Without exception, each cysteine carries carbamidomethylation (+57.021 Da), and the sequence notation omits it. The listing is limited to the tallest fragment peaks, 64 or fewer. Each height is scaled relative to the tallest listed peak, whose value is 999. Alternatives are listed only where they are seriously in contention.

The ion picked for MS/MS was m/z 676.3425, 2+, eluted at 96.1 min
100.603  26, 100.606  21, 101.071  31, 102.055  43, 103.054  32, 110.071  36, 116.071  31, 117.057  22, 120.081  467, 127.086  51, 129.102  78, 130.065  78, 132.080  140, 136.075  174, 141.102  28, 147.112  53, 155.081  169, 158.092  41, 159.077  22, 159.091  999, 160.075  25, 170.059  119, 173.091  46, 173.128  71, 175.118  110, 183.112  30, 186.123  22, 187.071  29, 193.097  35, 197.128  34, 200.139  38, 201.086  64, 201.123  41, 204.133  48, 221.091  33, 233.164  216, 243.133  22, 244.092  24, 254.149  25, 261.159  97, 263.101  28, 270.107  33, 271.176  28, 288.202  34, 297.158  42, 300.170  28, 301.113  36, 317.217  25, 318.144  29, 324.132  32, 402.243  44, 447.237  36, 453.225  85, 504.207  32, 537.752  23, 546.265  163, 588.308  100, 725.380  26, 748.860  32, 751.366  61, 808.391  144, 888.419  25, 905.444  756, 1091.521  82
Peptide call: FLWPGYGENIR, very high
PTMs: none | Precursor neutral mass: 1350.670 Da | Order not shown by the fragments: F1-L2, G7-E8
Interpreted peaks: E immonium (102.06) | F immonium (120.08) | int. PG-CO (127.09) | Y immonium (136.08) | int. PG (155.08) | y1-NH3 (158.09) | int. GE-CO (159.08) | W immonium (159.09) | y1 (175.12) | int. GE (187.07) | int. GY-CO (193.10) | int. GY (221.09) | a2 (233.16) | int. EN (244.09) | b2 (261.16) | y2-NH3 (271.18) | y2 (288.20) | int. LW (300.17) | int. GEN (301.11) | int. PGY (318.14) | y3 (402.24) | b3 (447.24) | y8++ (453.23) | int. PGYGE (504.21) | y9-NH3++ (537.75) | y9++ (546.27) | y5 (588.31) | y6 (751.37) | y7 (808.39) | y8-NH3 (888.42) | y8 (905.44) | y9 (1091.52)

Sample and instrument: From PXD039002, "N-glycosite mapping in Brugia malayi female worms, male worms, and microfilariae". The sample under study is from Brugia malayi. The sample: material: microfilariae; time: microfilariae; treatment: PNGase F deglycosylation in 18O water; extract: total tryptic peptides (no enrichment). Digest: trypsin. Note that the data were acquired on Q Exactive with HCD fragmentation.